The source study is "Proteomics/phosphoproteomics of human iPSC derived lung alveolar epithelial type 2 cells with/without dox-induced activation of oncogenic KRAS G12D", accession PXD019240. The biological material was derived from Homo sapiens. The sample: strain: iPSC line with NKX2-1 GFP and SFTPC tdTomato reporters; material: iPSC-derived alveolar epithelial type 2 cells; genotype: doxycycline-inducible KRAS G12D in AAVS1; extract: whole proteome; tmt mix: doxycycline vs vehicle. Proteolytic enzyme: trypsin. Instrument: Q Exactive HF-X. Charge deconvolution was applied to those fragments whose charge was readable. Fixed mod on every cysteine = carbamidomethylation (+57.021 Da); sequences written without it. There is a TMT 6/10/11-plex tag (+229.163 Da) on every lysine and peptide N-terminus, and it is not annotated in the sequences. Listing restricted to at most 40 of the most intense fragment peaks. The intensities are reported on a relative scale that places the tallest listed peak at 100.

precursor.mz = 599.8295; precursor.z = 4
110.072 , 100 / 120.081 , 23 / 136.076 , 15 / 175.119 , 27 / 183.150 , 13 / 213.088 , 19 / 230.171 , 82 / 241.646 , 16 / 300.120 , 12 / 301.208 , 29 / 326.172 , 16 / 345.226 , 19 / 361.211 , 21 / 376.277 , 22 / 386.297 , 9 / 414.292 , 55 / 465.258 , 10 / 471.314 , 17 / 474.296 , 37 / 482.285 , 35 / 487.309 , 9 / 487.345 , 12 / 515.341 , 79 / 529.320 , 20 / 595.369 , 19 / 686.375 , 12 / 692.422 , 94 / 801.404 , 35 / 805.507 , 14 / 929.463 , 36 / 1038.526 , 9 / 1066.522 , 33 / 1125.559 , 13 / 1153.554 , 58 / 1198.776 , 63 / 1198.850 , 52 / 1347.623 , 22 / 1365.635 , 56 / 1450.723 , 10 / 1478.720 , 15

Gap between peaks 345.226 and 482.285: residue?
The peaks are 137.059 apart, matching histidine (H) with residue mass 137.059.

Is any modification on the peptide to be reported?
No modifications to list.

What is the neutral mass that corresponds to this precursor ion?
Result 2395.289 Da; calc: (m/z − 1.00728) × 4.

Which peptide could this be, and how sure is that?
MIPDDQHSPDLILPLHGLR [99%]

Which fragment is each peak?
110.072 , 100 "Imm-H" / 120.081 , 23 "?" / 136.076 , 15 "?" / 175.119 , 27 "y1" / 183.150 , 13 "?" / 213.088 , 19 "int PD" / 230.171 , 82 "intact tag" / 241.646 , 16 "y4(2+)" / 300.120 , 12 "int SPD" / 301.208 , 29 "?" / 326.172 , 16 "int IPD" / 345.226 , 19 "y3" / 361.211 , 21 "b1" / 376.277 , 22 "?" / 386.297 , 9 "?" / 414.292 , 55 "?" / 465.258 , 10 "y4-17" / 471.314 , 17 "?" / 474.296 , 37 "b2" / 482.285 , 35 "y4" / 487.309 , 9 "?" / 487.345 , 12 "?" / 515.341 , 79 "?" / 529.320 , 20 "?" / 595.369 , 19 "y5" / 686.375 , 12 "b4" / 692.422 , 94 "y6" / 801.404 , 35 "b5" / 805.507 , 14 "y7" / 929.463 , 36 "b6" / 1038.526 , 9 "a7" / 1066.522 , 33 "b7" / 1125.559 , 13 "a8" / 1153.554 , 58 "b8" / 1198.776 , 63 "?" / 1198.850 , 52 "?" / 1347.623 , 22 "b10-18" / 1365.635 , 56 "b10" / 1450.723 , 10 "a11" / 1478.720 , 15 "b11"

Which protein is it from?
Low-density lipoprotein receptor-related protein 5 (LRP5, O75197), residues 959 to 977.